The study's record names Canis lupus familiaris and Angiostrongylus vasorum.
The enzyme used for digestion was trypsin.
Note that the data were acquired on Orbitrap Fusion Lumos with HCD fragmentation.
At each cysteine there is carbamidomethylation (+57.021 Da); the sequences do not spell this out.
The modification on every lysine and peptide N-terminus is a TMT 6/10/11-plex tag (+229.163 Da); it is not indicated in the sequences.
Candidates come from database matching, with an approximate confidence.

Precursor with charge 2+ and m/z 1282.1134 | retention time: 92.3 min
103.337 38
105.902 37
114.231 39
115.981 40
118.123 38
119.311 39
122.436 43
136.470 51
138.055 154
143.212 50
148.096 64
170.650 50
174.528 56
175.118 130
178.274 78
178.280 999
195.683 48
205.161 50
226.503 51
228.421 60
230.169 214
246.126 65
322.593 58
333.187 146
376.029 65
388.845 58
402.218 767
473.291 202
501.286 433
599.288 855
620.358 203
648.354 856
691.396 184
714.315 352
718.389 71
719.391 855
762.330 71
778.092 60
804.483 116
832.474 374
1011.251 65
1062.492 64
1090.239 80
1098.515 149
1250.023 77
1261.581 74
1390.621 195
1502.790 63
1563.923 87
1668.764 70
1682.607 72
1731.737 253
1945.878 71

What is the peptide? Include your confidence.
GDVFALPEDEYGVIDDHEGTR (0.99)

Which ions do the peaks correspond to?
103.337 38 none
105.902 37 none
114.231 39 none
115.981 40 none
118.123 38 none
119.311 39 none
122.436 43 none
136.470 51 none
138.055 154 none
143.212 50 none
148.096 64 none
170.650 50 none
174.528 56 none
175.118 130 y1
178.274 78 none
178.280 999 none
195.683 48 none
205.161 50 none
226.503 51 none
228.421 60 none
230.169 214 intact tag
246.126 65 none
322.593 58 none
333.187 146 y3
376.029 65 none
388.845 58 none
402.218 767 b2
473.291 202 a3
501.286 433 b3
599.288 855 y5
620.358 203 a4
648.354 856 b4
691.396 184 a5
714.315 352 y6
718.389 71 none
719.391 855 b5
762.330 71 none
778.092 60 none
804.483 116 a6
832.474 374 b6
1011.251 65 none
1062.492 64 none
1090.239 80 none
1098.515 149 y10
1250.023 77 none
1261.581 74 y11
1390.621 195 y12
1502.790 63 none
1563.923 87 none
1668.764 70 none
1682.607 72 none
1731.737 253 y15
1945.878 71 none

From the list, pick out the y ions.
y1, y3, y5, y6, y10, y11, y12 and y15.